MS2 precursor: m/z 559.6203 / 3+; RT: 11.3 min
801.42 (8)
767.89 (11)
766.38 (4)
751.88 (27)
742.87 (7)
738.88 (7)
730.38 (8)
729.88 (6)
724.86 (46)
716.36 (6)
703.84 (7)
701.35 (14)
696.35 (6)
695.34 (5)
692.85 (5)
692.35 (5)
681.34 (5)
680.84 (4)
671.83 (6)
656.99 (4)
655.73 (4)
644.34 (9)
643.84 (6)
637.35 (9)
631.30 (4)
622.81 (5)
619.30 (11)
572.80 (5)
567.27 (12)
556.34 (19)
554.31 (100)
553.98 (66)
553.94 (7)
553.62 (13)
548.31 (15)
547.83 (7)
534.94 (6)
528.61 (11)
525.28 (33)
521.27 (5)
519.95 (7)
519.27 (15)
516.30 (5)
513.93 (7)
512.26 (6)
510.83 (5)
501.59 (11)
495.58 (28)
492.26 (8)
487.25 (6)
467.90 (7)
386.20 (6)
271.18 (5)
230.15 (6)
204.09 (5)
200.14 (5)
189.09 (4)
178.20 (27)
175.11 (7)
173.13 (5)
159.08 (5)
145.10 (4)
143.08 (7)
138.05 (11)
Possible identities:
- AAKDTAGSAKDKAADTVG	99%
Modified residues: none; Molecular formula: C68H117N21O28; Precursor mass error: +0.8 ppm; Share of listed intensity explained: 22%; Cleavages seen: 9 of 17; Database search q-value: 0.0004; Protein: Uncharacterized protein (LOC112275596, A0A2K1IJC3); Organism: Physcomitrium patens
Fragment ions:
751.88: b16(2+)
701.35: b15(2+)
553.62: precursor-18(3+)
767.89: y16(2+)
644.34: b14(2+) iso1
801.42: b17(2+)
175.11: y2
703.84: y15(2+)
143.08: b2
742.87: b16-18(2+)
553.94: precursor-17(3+)
487.25: b5
386.20: b4
512.26: y16(3+)
643.84: b14(2+)
572.80: b12(2+)
692.85: b15-18(2+) iso1
271.18: b3
692.35: b15-18(2+)

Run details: The material is from Physcomitrium patens. Sample conditions: material: gametophore; extract: endogenous peptides. Enzyme: none (no digestion step). Which instrument and fragmentation? Q Exactive HF and HCD.